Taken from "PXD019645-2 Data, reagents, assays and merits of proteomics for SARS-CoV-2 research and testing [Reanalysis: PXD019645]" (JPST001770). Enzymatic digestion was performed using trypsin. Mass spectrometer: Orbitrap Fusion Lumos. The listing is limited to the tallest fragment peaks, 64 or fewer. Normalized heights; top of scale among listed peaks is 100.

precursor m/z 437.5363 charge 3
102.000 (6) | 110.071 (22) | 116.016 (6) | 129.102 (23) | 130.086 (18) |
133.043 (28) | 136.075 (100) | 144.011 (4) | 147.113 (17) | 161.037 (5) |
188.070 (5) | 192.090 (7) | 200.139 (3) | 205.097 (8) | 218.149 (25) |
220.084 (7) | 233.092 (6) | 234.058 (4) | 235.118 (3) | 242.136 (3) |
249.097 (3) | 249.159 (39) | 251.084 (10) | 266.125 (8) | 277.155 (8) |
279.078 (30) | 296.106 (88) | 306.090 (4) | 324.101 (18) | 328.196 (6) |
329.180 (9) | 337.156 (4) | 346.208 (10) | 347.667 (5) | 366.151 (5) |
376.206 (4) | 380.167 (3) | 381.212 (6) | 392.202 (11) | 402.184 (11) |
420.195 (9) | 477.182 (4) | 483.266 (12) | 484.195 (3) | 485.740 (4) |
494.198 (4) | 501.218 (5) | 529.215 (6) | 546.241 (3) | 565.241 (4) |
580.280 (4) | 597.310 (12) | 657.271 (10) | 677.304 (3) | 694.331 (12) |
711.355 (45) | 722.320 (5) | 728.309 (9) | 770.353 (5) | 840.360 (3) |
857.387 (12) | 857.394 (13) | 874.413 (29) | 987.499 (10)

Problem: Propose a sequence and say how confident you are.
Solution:
* C[Carbamidomethyl]YLYNNHQAK (0.99)

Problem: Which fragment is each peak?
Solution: 147.113 = y1 +K | 218.149 = y2 +A | 346.208 = y3 +Q | 483.266 = y4 +H | 242.136 = y4++ | 597.310 = y5 +N | 711.355 = y6 +N | 874.413 = y7 +Y | 987.499 = y8 +L | 324.101 = b2 +C[Carbamidomethyl]Y | 129.102 = y1-H2O | 130.086 = y1-NH3 | 200.139 = y2-H2O | 328.196 = y3-H2O | 329.180 = y3-NH3 | 580.280 = y5-NH3 | 694.331 = y6-NH3 | 347.667 = y6-NH3++ | 857.387 = y7-NH3 | 485.740 = y8-NH3++ | 306.090 = b2-H2O | 133.043 = a1 | 296.106 = a2 | 249.159 = int YL-CO | 266.125 = int HQ | 277.155 = int YL | 366.151 = int NNH | 380.167 = int NHQ | 529.215 = int YNNH | 110.071 = H immonium | 136.075 = Y immonium

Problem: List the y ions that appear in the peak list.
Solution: y1, y2, y3, y4, y5, y6, y7 and y8.

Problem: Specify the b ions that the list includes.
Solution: b2.

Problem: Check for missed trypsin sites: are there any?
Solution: Missed cleavages: none.